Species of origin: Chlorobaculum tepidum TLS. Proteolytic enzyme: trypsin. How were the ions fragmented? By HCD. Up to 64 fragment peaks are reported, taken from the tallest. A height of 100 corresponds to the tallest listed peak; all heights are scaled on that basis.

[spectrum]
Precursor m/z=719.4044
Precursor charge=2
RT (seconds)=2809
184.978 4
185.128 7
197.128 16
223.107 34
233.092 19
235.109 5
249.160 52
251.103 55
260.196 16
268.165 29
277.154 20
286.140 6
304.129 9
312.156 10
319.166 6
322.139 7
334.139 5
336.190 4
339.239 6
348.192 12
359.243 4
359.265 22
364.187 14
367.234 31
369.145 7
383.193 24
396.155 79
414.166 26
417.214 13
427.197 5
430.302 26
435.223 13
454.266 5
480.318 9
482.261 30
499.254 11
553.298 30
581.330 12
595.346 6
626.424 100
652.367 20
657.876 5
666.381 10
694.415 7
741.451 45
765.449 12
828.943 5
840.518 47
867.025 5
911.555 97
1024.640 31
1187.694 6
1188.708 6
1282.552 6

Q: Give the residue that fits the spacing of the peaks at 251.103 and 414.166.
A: The gap amounts to 163.063; the matching residue is tyrosine (Y) at residue mass 163.063.

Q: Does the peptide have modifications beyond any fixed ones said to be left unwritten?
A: None.

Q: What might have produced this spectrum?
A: YSYIAVDPVAVLK (confidence 0.99)

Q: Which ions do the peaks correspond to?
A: int(IA) = 185.13 | int(PV) = 197.13 | a2 = 223.11 | b2-H2O = 233.09 | int(YI-CO) = 249.16 | b2 = 251.10 | y2 = 260.20 | int(PVA) = 268.17 | int(YI) = 277.15 | int(AVD) = 286.14 | int(VDP) = 312.16 | int(YIA) = 348.19 | y3 = 359.27 | int(SYI) = 364.19 | int(PVAV) = 367.23 | int(AVDP) = 383.19 | b3-H2O = 396.16 | b3 = 414.17 | y4 = 430.30 | int(SYIA) = 435.22 | int(PVAVL) = 480.32 | y6 = 626.42 | y7 = 741.45 | y8 = 840.52 | y9 = 911.56 | y10 = 1024.64 | y11 = 1187.69

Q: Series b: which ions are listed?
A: b2 and b3.